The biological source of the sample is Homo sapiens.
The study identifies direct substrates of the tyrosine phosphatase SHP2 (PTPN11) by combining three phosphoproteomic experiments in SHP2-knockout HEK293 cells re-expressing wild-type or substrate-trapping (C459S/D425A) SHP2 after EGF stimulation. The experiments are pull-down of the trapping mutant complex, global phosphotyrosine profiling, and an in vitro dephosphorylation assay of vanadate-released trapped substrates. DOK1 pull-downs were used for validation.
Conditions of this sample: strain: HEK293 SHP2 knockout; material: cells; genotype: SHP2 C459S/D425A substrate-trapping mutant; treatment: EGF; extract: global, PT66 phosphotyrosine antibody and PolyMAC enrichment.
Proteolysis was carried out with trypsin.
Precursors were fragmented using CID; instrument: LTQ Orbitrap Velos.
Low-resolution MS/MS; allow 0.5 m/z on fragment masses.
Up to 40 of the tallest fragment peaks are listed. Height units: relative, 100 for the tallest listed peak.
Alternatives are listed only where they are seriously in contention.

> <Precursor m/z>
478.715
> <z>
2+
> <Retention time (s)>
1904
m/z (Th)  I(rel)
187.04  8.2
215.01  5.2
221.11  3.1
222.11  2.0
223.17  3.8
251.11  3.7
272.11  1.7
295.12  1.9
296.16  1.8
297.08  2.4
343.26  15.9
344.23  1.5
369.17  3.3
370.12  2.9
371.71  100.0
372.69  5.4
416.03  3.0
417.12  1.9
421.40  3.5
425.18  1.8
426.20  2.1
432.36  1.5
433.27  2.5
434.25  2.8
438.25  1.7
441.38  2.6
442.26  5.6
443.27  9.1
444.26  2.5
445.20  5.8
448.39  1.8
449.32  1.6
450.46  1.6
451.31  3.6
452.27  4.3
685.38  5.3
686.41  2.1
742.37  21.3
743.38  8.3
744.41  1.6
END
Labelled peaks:
m/z 685.38: y5
m/z 343.26: y5++
m/z 742.37: y6 +G
m/z 371.71: y6++
m/z 421.40: y7++ +V
m/z 215.01: b2 +DV
m/z 369.17: b4 +GP
m/z 187.04: a2
m/z 686.41: y5 M+1
m/z 743.38: y6 M+1
Putative IDs:
#1 DVGPY[+79.9663]GIR (confidence 0.95)
Mods: phosphorylation on Y5
Chemical formula: C39H62N11O15P
Explained intensity: 66%
Protein: Nucleosome-remodeling factor subunit BPTF (BPTF, Q12830)
Organism: Homo sapiens
Precursor neutral mass: 955.415 Da